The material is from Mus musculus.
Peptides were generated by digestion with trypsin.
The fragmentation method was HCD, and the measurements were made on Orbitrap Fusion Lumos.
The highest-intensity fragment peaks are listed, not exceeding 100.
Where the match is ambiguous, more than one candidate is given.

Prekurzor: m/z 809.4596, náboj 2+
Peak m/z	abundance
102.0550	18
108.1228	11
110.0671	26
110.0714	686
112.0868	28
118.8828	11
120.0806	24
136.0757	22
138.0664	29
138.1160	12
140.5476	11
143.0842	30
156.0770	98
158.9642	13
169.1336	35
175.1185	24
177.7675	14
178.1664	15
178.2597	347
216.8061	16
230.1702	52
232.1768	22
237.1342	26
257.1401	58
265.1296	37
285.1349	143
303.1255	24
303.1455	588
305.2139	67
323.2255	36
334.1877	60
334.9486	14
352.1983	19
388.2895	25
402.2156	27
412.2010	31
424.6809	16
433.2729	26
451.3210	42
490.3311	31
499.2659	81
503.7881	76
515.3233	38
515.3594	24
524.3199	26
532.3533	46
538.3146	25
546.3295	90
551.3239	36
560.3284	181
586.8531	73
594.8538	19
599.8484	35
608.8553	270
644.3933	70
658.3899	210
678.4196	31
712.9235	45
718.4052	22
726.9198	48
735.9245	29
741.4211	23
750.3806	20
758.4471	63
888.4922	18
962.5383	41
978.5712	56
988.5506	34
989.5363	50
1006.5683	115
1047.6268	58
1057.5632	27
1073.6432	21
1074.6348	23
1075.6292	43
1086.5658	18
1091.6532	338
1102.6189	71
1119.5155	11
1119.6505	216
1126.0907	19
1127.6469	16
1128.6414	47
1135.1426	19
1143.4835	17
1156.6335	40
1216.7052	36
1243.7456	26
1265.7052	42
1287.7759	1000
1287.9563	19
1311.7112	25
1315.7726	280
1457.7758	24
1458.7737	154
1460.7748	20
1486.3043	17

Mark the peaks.
y2 = 303.1455, y3 = 402.2156, y4 = 499.2659, y9 = 1086.5658, b2 = 532.3533, b4 = 758.4471, b6 = 1006.5683, b6^2+ = 503.7881, b7 = 1119.6505, b7^2+ = 560.3284, b8 = 1216.7052, b8^2+ = 608.8553, b9 = 1315.7726, b9^2+ = 658.3899, b10^2+ = 726.9198, y2-18 = 285.1349, b2-17 = 515.3233, b4-17 = 741.4211, b5-17 = 888.4922, b6-18 = 988.5506, b6-17 = 989.5363, b7-17 = 1102.6189, b7-18^2+ = 551.3239, b8-18^2+ = 599.8484, b10-17^2+ = 718.4052, a6 = 978.5712, a7 = 1091.6532, a9 = 1287.7759, int(VH) = 237.1342, int(PVH) = 334.1877, immonium E = 102.0550, immonium H = 110.0714, immonium R-17 = 112.0868, immonium F = 120.0806, whole tag = 305.2139

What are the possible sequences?
(+304.21)-ARPEFTLPVHF 0.99

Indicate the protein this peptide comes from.
Glycogen phosphorylase, muscle form (Pygm, Q9WUB3), residues 193 to 203; it is shared, with other genes numbering 1.